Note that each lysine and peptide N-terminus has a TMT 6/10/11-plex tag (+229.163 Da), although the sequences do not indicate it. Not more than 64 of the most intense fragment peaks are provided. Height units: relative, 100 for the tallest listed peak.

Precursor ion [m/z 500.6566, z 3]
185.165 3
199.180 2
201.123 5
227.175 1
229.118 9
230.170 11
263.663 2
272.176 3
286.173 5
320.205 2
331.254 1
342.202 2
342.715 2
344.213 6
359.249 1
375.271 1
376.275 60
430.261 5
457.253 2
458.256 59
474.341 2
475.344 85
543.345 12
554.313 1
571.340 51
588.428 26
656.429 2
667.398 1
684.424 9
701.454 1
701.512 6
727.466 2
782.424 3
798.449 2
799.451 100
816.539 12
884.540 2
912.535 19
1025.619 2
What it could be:
1) NNLIDLLVK - 99%
Modifications: only the fixed ones | Calculated monoisotopic mass: 1498.9489 Da | Intensity explained: 95% | Bonds covered: 8 of 8 | Organism: Drosophila melanogaster | Precursor neutral mass: 1498.948 Da | Residues the ladder does not order: none
Matched peaks:
376.275	y1
475.344	y2
588.428	y3
701.512	y4
816.539	y5
344.213	b1
458.256	b2
571.340	b3
684.424	b4
799.451	b5
912.535	b6
1025.619	b7
359.249	y1-NH3
554.313	b3-NH3
667.398	b4-NH3
782.424	b5-NH3
430.261	a2
543.345	a3
656.429	a4
884.540	a6
199.180	LI-CO internal
201.123	ID-CO internal
227.175	LI internal
229.118	ID internal
342.202	LID internal
230.170	cleaved tag

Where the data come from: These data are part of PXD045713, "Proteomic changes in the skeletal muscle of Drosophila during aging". Origin (species): Drosophila melanogaster. Conditions of this sample: run type: fraction series; strain: w1118; material: thorax (skeletal muscle), male; mixed conditions: age 1 week and 8 weeks; fraction: 12. Cleavage enzyme: trypsin. The measurements used Orbitrap Fusion as the mass spectrometer and HCD for fragmentation.